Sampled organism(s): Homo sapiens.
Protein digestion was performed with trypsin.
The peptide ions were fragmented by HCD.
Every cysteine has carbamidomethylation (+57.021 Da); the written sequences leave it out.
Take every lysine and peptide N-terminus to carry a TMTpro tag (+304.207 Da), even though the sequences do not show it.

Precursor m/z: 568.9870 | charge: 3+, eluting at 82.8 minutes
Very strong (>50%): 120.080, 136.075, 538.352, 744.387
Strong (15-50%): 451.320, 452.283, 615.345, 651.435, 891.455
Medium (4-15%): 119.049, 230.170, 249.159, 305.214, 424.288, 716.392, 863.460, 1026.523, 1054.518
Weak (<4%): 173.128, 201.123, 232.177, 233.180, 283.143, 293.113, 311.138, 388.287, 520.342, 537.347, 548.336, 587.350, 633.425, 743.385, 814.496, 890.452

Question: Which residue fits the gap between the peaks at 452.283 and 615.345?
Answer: A gap of 163.062 fits tyrosine (Y), residue mass 163.063.

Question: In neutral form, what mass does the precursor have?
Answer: 1703.939 Da. Working: subtract the proton mass 1.00728 from the m/z, then multiply by 3.

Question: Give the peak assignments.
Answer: Imm-F at 120.080, Imm-Y at 136.075, int(LS-28) at 173.128, int(LS) at 201.123, int(FY-28) at 283.143, int(YE) at 293.113, intact tag at 305.214, int(FY) at 311.138, a1 at 424.288, y1 at 451.320, b1 at 452.283, y2-18 at 520.342, y2 at 538.352, a2 at 587.350, b2 at 615.345, y3-18 at 633.425, y3 at 651.435, a3 at 716.392, b3 at 744.387, y4 at 814.496, a4 at 863.460, b4 at 891.455, a5 at 1026.523, b5 at 1054.518

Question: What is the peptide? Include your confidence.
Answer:
- FYEFYLSK	very high

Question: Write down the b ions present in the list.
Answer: b1, b2, b3, b4 and b5.

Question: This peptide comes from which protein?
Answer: Zinc finger MYM-type protein 3 (ZMYM3, Q14202), residues 1299 to 1306.